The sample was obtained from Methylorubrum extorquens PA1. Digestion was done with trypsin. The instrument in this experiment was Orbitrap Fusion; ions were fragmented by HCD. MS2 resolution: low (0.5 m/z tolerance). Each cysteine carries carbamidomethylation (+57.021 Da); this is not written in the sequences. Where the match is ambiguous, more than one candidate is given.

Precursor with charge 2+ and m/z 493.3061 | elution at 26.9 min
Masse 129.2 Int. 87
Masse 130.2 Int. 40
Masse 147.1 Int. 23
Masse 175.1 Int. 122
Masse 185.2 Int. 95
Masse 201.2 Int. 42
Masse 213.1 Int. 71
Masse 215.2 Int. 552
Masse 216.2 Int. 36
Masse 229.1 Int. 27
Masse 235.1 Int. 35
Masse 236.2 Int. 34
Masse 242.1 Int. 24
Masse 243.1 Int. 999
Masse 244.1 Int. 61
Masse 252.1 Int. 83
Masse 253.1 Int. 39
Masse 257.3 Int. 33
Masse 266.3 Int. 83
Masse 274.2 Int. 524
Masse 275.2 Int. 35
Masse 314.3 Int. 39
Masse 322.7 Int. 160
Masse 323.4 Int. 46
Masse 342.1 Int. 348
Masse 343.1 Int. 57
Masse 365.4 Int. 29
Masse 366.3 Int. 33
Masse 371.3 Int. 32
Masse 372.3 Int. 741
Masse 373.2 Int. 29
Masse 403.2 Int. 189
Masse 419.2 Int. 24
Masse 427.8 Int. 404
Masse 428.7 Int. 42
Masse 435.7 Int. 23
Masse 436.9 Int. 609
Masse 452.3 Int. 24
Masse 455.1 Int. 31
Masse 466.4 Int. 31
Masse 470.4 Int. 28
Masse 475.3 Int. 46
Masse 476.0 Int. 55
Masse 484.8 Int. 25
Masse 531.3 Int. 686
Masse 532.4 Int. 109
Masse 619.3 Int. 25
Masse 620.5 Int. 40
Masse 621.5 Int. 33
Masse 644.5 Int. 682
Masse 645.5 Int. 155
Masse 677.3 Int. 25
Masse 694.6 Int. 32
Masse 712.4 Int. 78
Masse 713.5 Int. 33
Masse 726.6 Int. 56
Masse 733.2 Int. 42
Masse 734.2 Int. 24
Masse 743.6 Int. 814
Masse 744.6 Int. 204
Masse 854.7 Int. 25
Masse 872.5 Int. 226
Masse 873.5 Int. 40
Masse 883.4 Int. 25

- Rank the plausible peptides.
  IEVIKEVR
ID confidence: firm

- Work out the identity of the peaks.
  175.1 = y1, 274.2 = y2, 403.2 = y3, 531.3 = y4, 266.3 = y4^2+, 644.5 = y5, 322.7 = y5^2+, 743.6 = y6, 372.3 = y6^2+, 872.5 = y7, 436.9 = y7^2+, 243.1 = b2, 342.1 = b3, 712.4 = b6, 215.2 = a2, 314.3 = a3, 532.4 = y4 iso1, 645.5 = y5 iso1, 713.5 = b6 iso1, 744.6 = y6 iso1, 873.5 = y7 iso1

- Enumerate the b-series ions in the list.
  b2, b3 and b6.